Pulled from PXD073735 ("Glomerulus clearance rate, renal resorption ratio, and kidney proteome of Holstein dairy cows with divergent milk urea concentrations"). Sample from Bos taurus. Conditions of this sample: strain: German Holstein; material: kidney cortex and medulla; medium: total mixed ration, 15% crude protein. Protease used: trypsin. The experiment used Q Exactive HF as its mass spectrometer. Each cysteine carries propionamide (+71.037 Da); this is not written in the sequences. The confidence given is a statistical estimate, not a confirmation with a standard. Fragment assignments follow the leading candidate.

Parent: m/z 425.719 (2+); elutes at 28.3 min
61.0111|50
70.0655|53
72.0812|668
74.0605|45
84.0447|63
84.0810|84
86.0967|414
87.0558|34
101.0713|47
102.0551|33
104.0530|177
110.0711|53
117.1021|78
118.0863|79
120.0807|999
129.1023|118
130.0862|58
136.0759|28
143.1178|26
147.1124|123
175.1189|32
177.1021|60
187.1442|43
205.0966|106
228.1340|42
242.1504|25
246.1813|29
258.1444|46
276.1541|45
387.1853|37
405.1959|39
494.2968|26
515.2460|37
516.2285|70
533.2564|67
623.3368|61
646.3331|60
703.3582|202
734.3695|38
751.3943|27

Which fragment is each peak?
84.0447 (Imm-E-H2O) | 84.0810 (Imm-K-NH3) | 86.0967 (Imm-L/I) | 101.0713 (Imm-Q) | 102.0551 (Imm-E) | 120.0807 (Imm-F) | 129.1023 (y1-H2O) | 130.0862 (y1-NH3) | 147.1124 (y1) | 177.1021 (a2) | 205.0966 (b2) | 242.1504 (int(IQ)) | 258.1444 (y2-H2O) | 276.1541 (y2) | 387.1853 (y3-H2O) | 405.1959 (y3) | 515.2460 (y4-H2O) | 516.2285 (y4-NH3) | 533.2564 (y4) | 646.3331 (y5) | 703.3582 (y6)

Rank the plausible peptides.
* FGIQEEK: very strong

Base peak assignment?
At m/z 120.0807: Imm-F, corresponding to the immonium ion of phenylalanine.

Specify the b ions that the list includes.
b2.

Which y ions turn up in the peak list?
y1, y2, y3, y4, y5 and y6.